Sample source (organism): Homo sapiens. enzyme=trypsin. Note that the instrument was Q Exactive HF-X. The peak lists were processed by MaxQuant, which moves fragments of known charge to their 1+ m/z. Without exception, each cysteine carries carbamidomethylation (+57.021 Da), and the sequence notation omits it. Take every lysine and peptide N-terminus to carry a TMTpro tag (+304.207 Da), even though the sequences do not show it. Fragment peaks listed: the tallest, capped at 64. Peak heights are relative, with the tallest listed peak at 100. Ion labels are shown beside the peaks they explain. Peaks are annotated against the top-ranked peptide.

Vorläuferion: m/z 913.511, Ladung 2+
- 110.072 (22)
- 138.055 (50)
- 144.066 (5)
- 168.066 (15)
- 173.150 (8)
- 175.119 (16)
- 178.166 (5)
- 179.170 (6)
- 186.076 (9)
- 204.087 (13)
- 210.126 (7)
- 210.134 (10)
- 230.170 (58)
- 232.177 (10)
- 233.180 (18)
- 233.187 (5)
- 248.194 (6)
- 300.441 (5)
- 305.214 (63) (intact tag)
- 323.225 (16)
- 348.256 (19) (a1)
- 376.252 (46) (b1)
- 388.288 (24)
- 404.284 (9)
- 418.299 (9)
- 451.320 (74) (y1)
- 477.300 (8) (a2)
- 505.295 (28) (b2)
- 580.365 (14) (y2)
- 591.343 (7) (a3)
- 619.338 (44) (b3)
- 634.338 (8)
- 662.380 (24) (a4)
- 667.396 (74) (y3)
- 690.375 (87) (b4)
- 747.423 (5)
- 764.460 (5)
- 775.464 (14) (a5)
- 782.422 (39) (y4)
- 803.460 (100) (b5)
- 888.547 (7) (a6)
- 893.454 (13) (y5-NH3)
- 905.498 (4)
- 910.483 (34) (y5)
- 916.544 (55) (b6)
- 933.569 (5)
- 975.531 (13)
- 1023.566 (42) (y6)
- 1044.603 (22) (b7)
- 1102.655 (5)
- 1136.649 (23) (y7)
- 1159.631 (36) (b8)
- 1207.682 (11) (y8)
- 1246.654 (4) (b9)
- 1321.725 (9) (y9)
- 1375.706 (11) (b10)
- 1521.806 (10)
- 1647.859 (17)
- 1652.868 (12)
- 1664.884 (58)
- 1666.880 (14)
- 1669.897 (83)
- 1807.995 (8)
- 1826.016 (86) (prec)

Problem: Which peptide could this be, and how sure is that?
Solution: AENALLQDSEK
Estimated probability: 99%